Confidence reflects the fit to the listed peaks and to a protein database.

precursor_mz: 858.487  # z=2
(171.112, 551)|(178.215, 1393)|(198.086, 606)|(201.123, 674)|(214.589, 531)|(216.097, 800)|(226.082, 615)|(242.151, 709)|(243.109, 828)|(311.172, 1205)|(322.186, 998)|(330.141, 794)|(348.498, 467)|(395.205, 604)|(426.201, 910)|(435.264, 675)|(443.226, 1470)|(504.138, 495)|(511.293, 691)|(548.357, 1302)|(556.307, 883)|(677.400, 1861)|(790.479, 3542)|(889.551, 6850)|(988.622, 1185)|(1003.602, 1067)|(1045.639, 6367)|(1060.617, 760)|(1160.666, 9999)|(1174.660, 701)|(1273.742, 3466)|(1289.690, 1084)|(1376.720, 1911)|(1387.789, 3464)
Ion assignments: 1160.666 (y10); 889.551 (y7); 1045.639 (y9); 790.479 (y6); 1273.742 (y11); 1387.789 (y12); 677.400 (y5); 443.226 (b4); 548.357 (y4); 311.172 (b3-H2O); 988.622 (y8); 322.186 (y2); 426.201 (b4-NH3); 556.307 (b5); 243.109 (QN internal); 216.097 (SQ internal); 330.141 (SQN internal); 435.264 (y3); 201.123 (b2); 198.086 (SQ-H2O internal)
Candidates, best first:
1) LSQNLDGVVIELLFR (very strong, 99%)
Modifications: none; Theoretical neutral mass: 1714.9618 Da; Share of listed intensity explained: 81%; Bonds covered: 12 of 14; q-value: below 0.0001

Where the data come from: Sampled organism(s): Homo sapiens. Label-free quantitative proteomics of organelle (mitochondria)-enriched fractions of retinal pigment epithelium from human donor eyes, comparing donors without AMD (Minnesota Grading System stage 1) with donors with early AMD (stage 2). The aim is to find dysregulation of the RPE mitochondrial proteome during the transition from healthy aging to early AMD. Sample details: material: retinal pigment epithelium, organelle-enriched fraction; clinical group: no AMD (Minnesota Grading System stage 1). Protease for the digest: trypsin. Mass spectrometer: Orbitrap Fusion Lumos.